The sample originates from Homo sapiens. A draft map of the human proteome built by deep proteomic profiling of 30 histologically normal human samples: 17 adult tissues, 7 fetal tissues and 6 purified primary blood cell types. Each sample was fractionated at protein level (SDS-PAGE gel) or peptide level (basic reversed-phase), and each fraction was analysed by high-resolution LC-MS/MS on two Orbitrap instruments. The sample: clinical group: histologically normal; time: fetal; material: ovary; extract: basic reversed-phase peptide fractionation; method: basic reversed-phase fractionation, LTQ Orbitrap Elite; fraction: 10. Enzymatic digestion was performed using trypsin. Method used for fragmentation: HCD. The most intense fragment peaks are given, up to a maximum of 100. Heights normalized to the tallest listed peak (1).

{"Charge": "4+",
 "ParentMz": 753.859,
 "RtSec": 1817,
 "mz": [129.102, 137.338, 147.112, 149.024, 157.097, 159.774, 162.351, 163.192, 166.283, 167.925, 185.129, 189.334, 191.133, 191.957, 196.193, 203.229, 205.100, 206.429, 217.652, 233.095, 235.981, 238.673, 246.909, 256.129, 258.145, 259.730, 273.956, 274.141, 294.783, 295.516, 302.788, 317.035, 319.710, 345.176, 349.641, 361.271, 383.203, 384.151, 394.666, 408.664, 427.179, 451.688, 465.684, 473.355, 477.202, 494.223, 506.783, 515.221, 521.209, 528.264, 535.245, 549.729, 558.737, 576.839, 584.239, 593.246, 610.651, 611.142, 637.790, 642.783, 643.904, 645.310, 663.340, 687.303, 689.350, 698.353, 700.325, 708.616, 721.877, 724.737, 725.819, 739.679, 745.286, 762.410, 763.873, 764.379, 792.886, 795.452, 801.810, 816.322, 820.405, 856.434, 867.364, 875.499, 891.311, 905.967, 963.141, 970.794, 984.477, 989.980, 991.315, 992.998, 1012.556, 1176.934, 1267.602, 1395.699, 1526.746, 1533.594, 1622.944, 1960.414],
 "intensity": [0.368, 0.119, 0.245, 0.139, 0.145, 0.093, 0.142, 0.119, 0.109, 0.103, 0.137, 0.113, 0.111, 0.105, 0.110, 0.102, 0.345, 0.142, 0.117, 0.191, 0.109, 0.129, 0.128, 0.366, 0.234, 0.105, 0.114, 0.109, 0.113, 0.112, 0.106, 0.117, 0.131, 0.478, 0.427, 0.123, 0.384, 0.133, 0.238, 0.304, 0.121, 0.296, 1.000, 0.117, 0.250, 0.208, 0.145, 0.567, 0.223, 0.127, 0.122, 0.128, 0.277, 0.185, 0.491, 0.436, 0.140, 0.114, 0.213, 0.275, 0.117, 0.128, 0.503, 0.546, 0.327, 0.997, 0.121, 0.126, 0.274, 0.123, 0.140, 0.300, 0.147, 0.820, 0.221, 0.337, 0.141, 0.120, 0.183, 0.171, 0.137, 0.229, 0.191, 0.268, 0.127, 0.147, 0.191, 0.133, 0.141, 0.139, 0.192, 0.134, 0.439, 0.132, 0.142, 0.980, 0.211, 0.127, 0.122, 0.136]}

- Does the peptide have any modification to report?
  No modification to report.

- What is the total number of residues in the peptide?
  Residues: 28.

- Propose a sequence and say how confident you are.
  TMHGHDHNVSSVAIMPNGDHIVSASRDK - 99%

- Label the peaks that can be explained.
  129.102 (y(1)-H2O) | 147.112 (y(1)) | 185.129 (internal AI) | 205.100 (a(2)) | 233.095 (b(2)) | 256.129 (internal VSS-H2O) | 258.145 (internal SVA) | 274.141 (internal VSS) | 345.176 (internal SSVA) | 384.151 (internal PNGD) | 408.664 (b(7) 2+) | 427.179 (b(4)) | 465.684 (b(8) 2+) | 506.783 (y(9) 2+) | 515.221 (b(9) 2+) | 521.209 (internal PNGDH) | 549.729 (b(10)-H2O 2+) | 558.737 (b(10) 2+) | 593.246 (b(11)-H2O 2+) | 642.783 (b(12)-H2O 2+) | 663.340 (y(6)) | 687.303 (b(13) 2+) | 689.350 (y(13)-H2O 2+) | 698.353 (y(13) 2+) | 762.410 (y(7)) | 763.873 (y(14) 2+) | 764.379 (y(14) 2+ iso1) | 816.322 (b(7)) | 820.405 (y(15) 2+) | 875.499 (y(8)) | 1012.556 (y(9)) | 1395.699 (y(13)) | 1526.746 (y(14))

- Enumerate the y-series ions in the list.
  y1, y6, y7, y8, y9, y13, y14 and y15.